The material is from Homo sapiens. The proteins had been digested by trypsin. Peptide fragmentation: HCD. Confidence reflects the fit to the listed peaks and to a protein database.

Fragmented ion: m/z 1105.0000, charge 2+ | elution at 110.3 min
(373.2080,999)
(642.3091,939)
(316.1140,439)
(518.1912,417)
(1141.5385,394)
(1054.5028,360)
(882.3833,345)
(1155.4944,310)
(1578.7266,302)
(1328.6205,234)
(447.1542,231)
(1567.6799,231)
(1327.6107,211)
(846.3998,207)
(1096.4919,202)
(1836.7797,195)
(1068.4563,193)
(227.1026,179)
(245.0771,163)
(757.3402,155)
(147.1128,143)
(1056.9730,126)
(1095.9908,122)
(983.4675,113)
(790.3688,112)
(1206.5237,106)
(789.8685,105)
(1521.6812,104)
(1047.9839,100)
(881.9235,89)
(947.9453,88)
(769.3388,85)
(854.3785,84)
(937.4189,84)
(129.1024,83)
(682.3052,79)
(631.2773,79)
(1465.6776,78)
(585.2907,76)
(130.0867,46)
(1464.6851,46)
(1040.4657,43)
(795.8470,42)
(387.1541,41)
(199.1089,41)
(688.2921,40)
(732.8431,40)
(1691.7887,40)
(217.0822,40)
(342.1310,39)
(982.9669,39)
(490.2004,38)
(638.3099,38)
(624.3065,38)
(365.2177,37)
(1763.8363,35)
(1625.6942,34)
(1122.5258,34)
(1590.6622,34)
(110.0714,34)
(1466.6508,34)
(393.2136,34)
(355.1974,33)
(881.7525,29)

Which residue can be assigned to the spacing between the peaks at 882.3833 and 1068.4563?
Here the gap is 186.0730, a match for tryptophan (W) with its residue mass of 186.0793.

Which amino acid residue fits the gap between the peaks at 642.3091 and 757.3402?
Gap of 115.0311 observed, consistent with residue mass 115.0269 for aspartate (D).

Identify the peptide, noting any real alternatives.
- DEAMAIGGHWSPSLDGPDPEK 0.99

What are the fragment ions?
147.1128 -> y1, 373.2080 -> y3, 585.2907 -> y5, 642.3091 -> y6, 757.3402 -> y7, 1054.5028 -> y10, 1141.5385 -> y11, 1327.6107 -> y12, 1464.6851 -> y13, 732.8431 -> y13^2, 1521.6812 -> y14, 1578.7266 -> y15, 789.8685 -> y15^2, 1691.7887 -> y16, 846.3998 -> y16^2, 881.9235 -> y17^2, 982.9669 -> y19^2, 245.0771 -> b2, 316.1140 -> b3, 447.1542 -> b4, 518.1912 -> b5, 631.2773 -> b6, 688.2921 -> b7, 882.3833 -> b9, 1068.4563 -> b10, 1155.4944 -> b11, 1567.6799 -> b15, 1836.7797 -> b18, 129.1024 -> y1-18, 130.0867 -> y1-17, 355.1974 -> y3-18, 624.3065 -> y6-18, 217.0822 -> a2, 490.2004 -> a5, 854.3785 -> a9, 1040.4657 -> a10, 1095.9908 -> p-18^2, 1096.4919 -> p-17^2, 199.1089 -> int(PE-28), 227.1026 -> int(PE), 342.1310 -> int(DPE), 110.0714 -> imm H, 790.3688 -> y15^2 13C, 1328.6205 -> y12 13C, 1465.6776 -> y13 13C

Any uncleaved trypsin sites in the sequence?
Missed cleavages: none.

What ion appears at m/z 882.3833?
That's b9 at m/z 882.3833, in other words the first 9 residues (DEAMAIGGH), charge 1+.